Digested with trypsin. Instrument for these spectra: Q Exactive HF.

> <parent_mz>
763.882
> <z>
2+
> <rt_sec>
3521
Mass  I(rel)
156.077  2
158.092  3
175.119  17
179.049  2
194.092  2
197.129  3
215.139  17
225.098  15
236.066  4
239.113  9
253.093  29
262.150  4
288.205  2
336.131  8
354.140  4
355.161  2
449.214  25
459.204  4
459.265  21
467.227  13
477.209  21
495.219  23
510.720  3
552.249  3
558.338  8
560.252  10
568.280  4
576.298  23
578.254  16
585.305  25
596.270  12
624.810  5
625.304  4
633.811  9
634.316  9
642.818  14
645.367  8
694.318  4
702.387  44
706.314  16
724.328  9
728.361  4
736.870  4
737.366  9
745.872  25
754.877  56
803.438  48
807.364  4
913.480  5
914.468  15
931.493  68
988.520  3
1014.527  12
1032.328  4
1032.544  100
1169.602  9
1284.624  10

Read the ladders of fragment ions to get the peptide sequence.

The neutral mass calculated from the precursor m/z 763.882 and charge 2+ is 1525.749 Da.

y series, reading in from the C-terminus, initial value water plus a proton (19.018):
y1 175.119: +156.101 = R
y2 288.205: +113.086 = L/I
y4 459.265: +171.060 = a gap that fits G + N (order open)
y5 558.338: +99.073 = V
y6 645.367: +87.029 = S
y7 702.387: +57.020 = G
y8 803.438: +101.051 = T
y9 931.493: +128.055 = Q
y10 1032.544: +101.051 = T
y11 1169.602: +137.058 = H
y12 1284.624: +115.022 = D
From: last y ion; to: whole peptide (MH+); difference: 242.13 = a gap that fits E + L/I, or K + N (order open)

b series read N-terminus first; origin at a proton (1.007):
b 495.219: +494.212 = a gap of unknown composition
b 596.270: +101.051 = T
b 724.328: +128.058 = Q

The steps fix {242.13}DHTQTGSV{171.060}LR, where a mass stands for residues that they leave open. Read L as L or I.

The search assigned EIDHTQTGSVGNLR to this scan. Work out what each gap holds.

EI weighs 242.127, for the gap of 242.13.
GN weighs 171.064, for the gap of 171.060.
Peptide mass: 1525.748 Da (calculated).

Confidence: 99%
Labelled peaks: 175.12 = y1, 288.21 = y2, 459.27 = y4, 558.34 = y5, 645.37 = y6, 702.39 = y7, 803.44 = y8, 931.49 = y9, 1032.54 = y10, 1169.60 = y11, 585.31 = y11++, 1284.62 = y12, 642.82 = y12++, 495.22 = b4, 596.27 = b5, 724.33 = b6, 158.09 = y1-NH3, 913.48 = y9-H2O, 914.47 = y9-NH3, 1014.53 = y10-H2O, 576.30 = y11-H2O++, 633.81 = y12-H2O++, 477.21 = b4-H2O, 578.25 = b5-H2O, 706.31 = b6-H2O, 807.36 = b7-H2O, 215.14 = a2, 467.23 = a4, 754.88 = precursor-H2O++, 225.10 = int. DH-CO, 239.11 = int. HT, 253.09 = int. DH, 336.13 = int. DHT-H2O, 354.14 = int. DHT, 634.32 = y12-H2O++ iso1